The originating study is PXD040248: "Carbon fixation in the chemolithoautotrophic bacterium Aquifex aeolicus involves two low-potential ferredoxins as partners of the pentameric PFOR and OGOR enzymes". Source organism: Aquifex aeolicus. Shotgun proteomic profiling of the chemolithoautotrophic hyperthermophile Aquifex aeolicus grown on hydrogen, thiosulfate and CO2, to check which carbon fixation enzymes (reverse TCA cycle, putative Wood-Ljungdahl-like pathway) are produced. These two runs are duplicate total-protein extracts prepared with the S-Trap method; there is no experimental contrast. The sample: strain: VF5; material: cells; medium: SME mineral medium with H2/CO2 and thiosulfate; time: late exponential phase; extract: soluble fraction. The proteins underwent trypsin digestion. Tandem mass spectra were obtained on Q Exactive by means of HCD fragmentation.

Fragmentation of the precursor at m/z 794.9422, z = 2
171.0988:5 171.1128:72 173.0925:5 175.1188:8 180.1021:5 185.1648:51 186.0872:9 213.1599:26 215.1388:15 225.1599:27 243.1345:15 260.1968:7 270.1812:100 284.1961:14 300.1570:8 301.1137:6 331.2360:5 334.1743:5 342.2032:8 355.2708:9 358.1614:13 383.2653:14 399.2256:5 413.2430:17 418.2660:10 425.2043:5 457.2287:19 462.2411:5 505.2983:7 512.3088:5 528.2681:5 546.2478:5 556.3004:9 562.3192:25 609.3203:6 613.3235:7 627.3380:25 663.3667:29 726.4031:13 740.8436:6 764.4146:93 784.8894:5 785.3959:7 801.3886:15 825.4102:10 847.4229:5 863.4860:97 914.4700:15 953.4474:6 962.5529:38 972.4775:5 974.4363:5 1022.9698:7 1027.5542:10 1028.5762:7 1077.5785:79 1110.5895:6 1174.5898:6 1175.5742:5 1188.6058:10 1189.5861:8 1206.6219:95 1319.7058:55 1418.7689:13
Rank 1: VAVLEDVVTTGSSALK (prob. 99%)
PTMs: none
Calculated monoisotopic mass: 1587.8720 Da
Share of listed intensity explained: 79%
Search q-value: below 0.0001
Protein match: Orotate phosphoribosyltransferase (pyrE, O67742)
Species: Aquifex aeolicus
Annotation:
171.0988 5 none
171.1128 72 b2
173.0925 5 none
175.1188 8 none
180.1021 5 none
185.1648 51 int VL-CO
186.0872 9 none
213.1599 26 int VL
215.1388 15 int LE-CO
225.1599 27 none
243.1345 15 int LE
260.1968 7 y2
270.1812 100 b3
284.1961 14 int AVL
300.1570 8 none
301.1137 6 none
331.2360 5 y3
334.1743 5 none
342.2032 8 int VLE
355.2708 9 a4
358.1614 13 int LED
383.2653 14 b4
399.2256 5 none
413.2430 17 none
418.2660 10 y4
425.2043 5 none
457.2287 19 int VLED
462.2411 5 none
505.2983 7 y5
512.3088 5 b5
528.2681 5 none
546.2478 5 none
556.3004 9 none
562.3192 25 y6
609.3203 6 b6-H2O
613.3235 7 none
627.3380 25 b6
663.3667 29 y7
726.4031 13 b7
740.8436 6 none
764.4146 93 y8
784.8894 5 none
785.3959 7 none
801.3886 15 none
825.4102 10 none
847.4229 5 none
863.4860 97 y9
914.4700 15 none
953.4474 6 none
962.5529 38 y10
972.4775 5 none
974.4363 5 none
1022.9698 7 none
1027.5542 10 none
1028.5762 7 none
1077.5785 79 y11
1110.5895 6 none
1174.5898 6 none
1175.5742 5 none
1188.6058 10 y12-H2O
1189.5861 8 y12-NH3
1206.6219 95 y12
1319.7058 55 y13
1418.7689 13 y14